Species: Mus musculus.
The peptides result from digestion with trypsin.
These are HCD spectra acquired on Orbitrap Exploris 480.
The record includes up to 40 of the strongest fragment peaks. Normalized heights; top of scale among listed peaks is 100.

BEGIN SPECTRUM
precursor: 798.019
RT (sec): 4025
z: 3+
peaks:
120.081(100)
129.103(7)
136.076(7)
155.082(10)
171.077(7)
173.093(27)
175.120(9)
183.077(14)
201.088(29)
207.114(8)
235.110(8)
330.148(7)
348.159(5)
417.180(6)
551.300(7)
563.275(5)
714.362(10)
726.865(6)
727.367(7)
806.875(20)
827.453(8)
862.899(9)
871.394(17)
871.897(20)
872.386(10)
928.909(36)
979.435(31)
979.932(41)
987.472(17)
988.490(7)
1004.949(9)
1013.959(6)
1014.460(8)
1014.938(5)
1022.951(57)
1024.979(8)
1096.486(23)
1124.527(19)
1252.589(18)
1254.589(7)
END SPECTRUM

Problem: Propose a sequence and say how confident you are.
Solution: EAFSTDEC[Carbamidomethyl]SIQHC[Carbamidomethyl]LYQFTR (near certain, 99%)

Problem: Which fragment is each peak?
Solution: 120.081 (immonium F), 136.076 (immonium Y), 173.093 (a2), 175.120 (y1), 183.077 (b2-H2O), 201.088 (b2), 207.114 (int. FS-CO), 235.110 (int. FS), 330.148 (b3-H2O), 348.159 (b3), 417.180 (b4-H2O), 551.300 (y4), 714.362 (y5), 726.865 (y11++), 727.367 (y11++ M+1), 806.875 (y12++), 827.453 (y6), 871.394 (y13++), 871.897 (y13++ M+1), 928.909 (y14++), 979.435 (y15++), 979.932 (y15++ M+1), 987.472 (y7), 1013.959 (y16-H2O++), 1014.460 (y16-H2O++ M+1), 1022.951 (y16++), 1096.486 (y17++), 1124.527 (y8), 1252.589 (y9)

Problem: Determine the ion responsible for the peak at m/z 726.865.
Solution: The signal at m/z 726.865 corresponds to y11++, namely the last 11 residues (SIQHCLYQFTR), charge 2+.